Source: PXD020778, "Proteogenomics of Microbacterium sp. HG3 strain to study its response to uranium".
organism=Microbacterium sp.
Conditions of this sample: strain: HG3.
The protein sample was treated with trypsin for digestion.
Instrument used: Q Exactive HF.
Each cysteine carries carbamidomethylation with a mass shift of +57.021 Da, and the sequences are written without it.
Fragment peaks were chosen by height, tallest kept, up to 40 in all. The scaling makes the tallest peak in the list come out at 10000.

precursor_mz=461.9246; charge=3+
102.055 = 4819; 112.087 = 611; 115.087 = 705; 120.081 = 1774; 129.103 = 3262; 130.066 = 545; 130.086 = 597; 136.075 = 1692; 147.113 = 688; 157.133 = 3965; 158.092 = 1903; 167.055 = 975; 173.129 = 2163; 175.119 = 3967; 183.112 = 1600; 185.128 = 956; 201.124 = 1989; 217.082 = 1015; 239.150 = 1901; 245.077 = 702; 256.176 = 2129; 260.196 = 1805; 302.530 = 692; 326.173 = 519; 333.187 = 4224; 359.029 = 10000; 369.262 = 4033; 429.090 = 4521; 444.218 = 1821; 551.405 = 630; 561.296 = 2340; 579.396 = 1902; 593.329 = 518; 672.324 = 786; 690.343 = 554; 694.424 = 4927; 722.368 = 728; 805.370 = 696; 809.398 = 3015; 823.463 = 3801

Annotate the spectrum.
175.119 → y1 +R
333.187 → y3 +SA
561.296 → y5 +VE
690.343 → y6 +E
805.370 → y7 +D
256.176 → b2 +VR
369.262 → b3 +I
579.396 → b5 +PL
694.424 → b6 +D
823.463 → b7 +E
158.092 → y1-NH3
444.218 → y4-H2O
672.324 → y6-H2O
239.150 → b2-NH3
120.081 → b2-NH3++
551.405 → a5
217.082 → internal-ES
245.077 → internal-DE
326.173 → internal-PLD
102.055 → immonium E
112.087 → immonium R-NH3

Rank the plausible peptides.
VRIPLDEVESAR [0.99]

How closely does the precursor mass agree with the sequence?
Error in ppm: +0.1 (calculated m/z 461.9245).